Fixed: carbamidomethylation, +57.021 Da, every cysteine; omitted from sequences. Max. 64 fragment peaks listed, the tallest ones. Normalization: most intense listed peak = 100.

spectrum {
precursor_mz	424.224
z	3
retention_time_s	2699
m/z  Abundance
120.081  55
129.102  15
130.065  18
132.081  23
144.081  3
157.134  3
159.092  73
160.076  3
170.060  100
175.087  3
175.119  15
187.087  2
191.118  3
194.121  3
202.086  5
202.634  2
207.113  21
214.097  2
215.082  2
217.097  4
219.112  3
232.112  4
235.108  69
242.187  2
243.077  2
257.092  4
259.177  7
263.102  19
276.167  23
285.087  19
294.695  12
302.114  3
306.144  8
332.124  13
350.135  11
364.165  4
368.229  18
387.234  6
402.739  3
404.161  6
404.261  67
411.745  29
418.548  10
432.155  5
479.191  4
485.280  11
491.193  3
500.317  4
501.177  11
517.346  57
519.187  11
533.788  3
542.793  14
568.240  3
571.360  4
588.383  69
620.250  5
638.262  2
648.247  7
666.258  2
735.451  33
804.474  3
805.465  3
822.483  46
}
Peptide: WDFSFAIKTR (confidence 99%)
Modifications: none
Molecular formula: C61H87N15O15
Calculated monoisotopic mass: 1269.6506 Da
Explained intensity: 72%
Observed mass: 1269.650 Da
Annotated peaks: {"159.09": "imm. W", "235.11": "int(FS)", "588.38": "y5", "404.26": "y3", "517.35": "y4", "120.08": "imm. F", "822.48": "y7", "735.45": "y6", "411.75": "y7^2+", "276.17": "y2", "207.11": "int(FS-28)", "263.10": "int(DF)", "368.23": "y6^2+", "175.12": "y1", "542.79": "y9^2+", "332.12": "int(DFS-18)", "294.70": "y5^2+", "485.28": "y8^2+", "350.14": "int(DFS)", "418.55": "parent-17^3+", "306.14": "int(SFA)", "259.18": "y4^2+", "387.23": "y3-17", "217.10": "int(FS-18)", "571.36": "y5-17", "500.32": "y4-17", "402.74": "y7-18^2+", "302.11": "b2", "804.47": "y7-18", "219.11": "int(FA)", "191.12": "int(FA-28)", "194.12": "y3-17^2+", "533.79": "y9-18^2+", "202.63": "y3^2+", "242.19": "int(IK)"}

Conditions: Sample conditions: run type: standard. Note that fragmentation was by HCD. The peptides are synthetic standards.